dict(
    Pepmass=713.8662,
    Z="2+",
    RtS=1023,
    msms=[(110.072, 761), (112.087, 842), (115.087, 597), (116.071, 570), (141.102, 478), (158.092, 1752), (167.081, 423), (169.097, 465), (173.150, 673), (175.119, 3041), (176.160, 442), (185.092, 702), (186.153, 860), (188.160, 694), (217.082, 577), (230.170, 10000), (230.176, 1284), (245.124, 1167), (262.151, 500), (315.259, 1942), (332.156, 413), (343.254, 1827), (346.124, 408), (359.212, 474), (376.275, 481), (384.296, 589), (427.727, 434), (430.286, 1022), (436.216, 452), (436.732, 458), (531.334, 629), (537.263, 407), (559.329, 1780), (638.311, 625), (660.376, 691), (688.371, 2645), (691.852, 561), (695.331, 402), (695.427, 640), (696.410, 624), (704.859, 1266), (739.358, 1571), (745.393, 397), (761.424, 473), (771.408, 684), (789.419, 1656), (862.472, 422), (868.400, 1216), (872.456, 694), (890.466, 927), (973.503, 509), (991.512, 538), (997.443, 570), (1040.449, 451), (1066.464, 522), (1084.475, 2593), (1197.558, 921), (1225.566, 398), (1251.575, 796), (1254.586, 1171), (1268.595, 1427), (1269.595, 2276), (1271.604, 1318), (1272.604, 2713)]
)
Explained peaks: y1 +R at 175.119 | y2 +S at 262.151 | y4 +SS at 436.216 | y5 +T at 537.263 | y6 +T at 638.311 | y7 +T at 739.358 | y8 +E at 868.400 | y9 +E at 997.443 | y10 +S at 1084.475 | b1 +(+229.16)-L at 343.254 | b2 +S at 430.286 | b3 +E at 559.329 | b4 +E at 688.371 | b5 +T at 789.419 | b6 +T at 890.466 | b7 +T at 991.512 | y1-NH3 at 158.092 | y2-NH3 at 245.124 | y3-NH3 at 332.156 | y10-H2O at 1066.464 | b5-H2O at 771.408 | b6-H2O at 872.456 | b7-H2O at 973.503 | a1 at 315.259 | a3 at 531.334 | a4 at 660.376 | a5 at 761.424 | a6 at 862.472 | precursor-H2O++ at 704.859 | int SE at 217.082 | int SEE at 346.124 | imm(R-NH3) at 112.087 | whole tag at 230.170
Proposed sequence: (+229.16)-LSEETTTSSSR (prob. 0.99)
Molecular formula: C54[13C]4H100N15[15N]O25
Calculated monoisotopic mass: 1425.7150 Da
Bonds covered: 9 of 10
Protein match: Pre-mRNA-splicing factor CWC22 homolog (CWC22, Q9HCG8)
Location: 570-580
Precursor neutral mass: 1425.718 Da
Residues the ladder does not order: none

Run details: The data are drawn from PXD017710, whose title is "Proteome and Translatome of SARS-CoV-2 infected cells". Sample source (organism): Homo sapiens. The sample: run type: fraction series; material: cells; fraction: 1. Enzyme used for proteolysis: trypsin. Spectra were recorded on Q Exactive HF using HCD fragmentation.